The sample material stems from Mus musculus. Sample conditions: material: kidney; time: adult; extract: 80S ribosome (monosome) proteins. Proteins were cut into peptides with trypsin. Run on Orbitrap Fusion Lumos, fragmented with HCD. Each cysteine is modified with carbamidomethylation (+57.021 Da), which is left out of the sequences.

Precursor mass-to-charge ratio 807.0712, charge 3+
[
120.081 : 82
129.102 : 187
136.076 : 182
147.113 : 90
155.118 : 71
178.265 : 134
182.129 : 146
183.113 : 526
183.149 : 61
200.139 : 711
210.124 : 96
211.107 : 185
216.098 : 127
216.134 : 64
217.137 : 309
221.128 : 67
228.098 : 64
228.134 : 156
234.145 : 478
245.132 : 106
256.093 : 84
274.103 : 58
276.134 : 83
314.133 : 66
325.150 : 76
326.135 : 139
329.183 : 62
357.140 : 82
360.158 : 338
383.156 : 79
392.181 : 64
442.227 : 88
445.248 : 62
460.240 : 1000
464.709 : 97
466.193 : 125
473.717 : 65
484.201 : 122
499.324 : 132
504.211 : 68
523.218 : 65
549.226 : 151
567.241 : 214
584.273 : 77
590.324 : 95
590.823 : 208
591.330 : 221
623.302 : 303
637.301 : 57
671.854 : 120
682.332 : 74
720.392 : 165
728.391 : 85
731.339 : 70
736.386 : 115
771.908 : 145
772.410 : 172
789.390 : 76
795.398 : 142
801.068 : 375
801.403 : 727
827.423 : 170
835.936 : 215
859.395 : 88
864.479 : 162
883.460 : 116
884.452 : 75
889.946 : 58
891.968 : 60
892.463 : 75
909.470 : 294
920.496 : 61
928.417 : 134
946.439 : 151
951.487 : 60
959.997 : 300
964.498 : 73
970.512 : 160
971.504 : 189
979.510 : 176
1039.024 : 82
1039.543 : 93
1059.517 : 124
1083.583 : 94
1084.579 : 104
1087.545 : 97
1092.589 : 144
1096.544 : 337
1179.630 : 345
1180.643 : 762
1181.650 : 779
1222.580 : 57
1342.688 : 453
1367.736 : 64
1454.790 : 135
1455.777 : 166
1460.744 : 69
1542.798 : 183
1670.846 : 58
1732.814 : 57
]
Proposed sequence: QVDGTTFQSIYSLDKLYPESK (almost certain, 99%)
Modifications: none | Elemental formula: C109H167N25O37 | Calculated monoisotopic mass: 2418.1955 Da | Precursor error: -1.5 ppm | Share of listed intensity explained: 59% | Cleavages seen: 17 of 20 | Protein's organism: Mus musculus | Measured neutral mass: 2418.192 Da
Fragment matches:
  147.113 y1
  234.145 y2
  460.240 y4
  623.302 y5
  736.386 y6
  864.479 y7
  979.510 y8
  1092.589 y9
  1179.630 y10
  590.324 y10++
  1342.688 y11
  671.854 y11++
  1455.777 y12
  728.391 y12++
  1542.798 y13
  771.908 y13++
  1670.846 y14
  835.936 y14++
  909.470 y15++
  959.997 y16++
  1039.024 y18++
  1096.544 y19++
  228.134 b2
  129.102 y1-H2O
  216.134 y2-H2O
  442.227 y4-H2O
  827.423 y14-NH3++
  951.487 y16-NH3++
  1087.545 y19-H2O++
  210.124 b2-H2O
  211.107 b2-NH3
  325.150 b3-H2O
  326.135 b3-NH3
  383.156 b4-NH3
  484.201 b5-NH3
  584.273 b6-H2O
  731.339 b7-H2O
  859.395 b8-H2O
  946.439 b9-H2O
  1059.517 b10-H2O
  1222.580 b11-H2O
  889.946 b16-H2O++
  200.139 a2
  801.068 precursor-H2O+++
  801.403 precursor-NH3+++
  216.098 int. QS
  256.093 int. DGT-H2O
  274.103 int. DGT
  276.134 int. FQ
  314.133 int. PES
  329.183 int. QSI
  120.081 imm F
  136.076 imm Y
  772.410 y13++ iso1
Probable co-eluting peptide: MLDLYSQISSVPIGYNHPALAK (3+), giving b2 245.132, b3 360.158, y5 499.324, y9 970.512, y11 1180.643